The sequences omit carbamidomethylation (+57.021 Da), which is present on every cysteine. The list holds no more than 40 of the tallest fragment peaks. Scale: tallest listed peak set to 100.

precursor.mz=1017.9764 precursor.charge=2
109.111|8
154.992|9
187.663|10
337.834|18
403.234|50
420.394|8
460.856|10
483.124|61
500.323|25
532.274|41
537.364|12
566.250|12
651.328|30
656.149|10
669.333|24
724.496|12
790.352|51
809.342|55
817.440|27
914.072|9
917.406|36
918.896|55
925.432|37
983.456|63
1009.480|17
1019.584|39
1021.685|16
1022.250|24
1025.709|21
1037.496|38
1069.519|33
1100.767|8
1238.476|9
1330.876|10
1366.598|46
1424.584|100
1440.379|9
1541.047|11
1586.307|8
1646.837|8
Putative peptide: ALQAQVQY(+79.97)QQQHEQQK (90%)
Chemical formula: C83H132N27O31P
Calculated monoisotopic mass: 2033.9320 Da
Cleavages seen: 5 of 15
Neutral mass: 2033.938 Da
Order not shown by the fragments: A1-V6, Q7-Q9, Q14-K16
Ions assigned: {"403.234": "y3", "532.274": "y4", "669.333": "y5", "925.432": "y7", "1424.584": "y10", "1366.598": "b11", "651.328": "y5-H2O", "917.406": "y14-NH3 2+", "1009.480": "prec-NH3 2+"}

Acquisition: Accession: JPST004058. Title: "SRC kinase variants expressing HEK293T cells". The sample was obtained from Homo sapiens. Experimental condition: strain: HEK293T; material: cell lysate; extract: TiO2 phosphopeptide enrichment. Digestion was done with trypsin.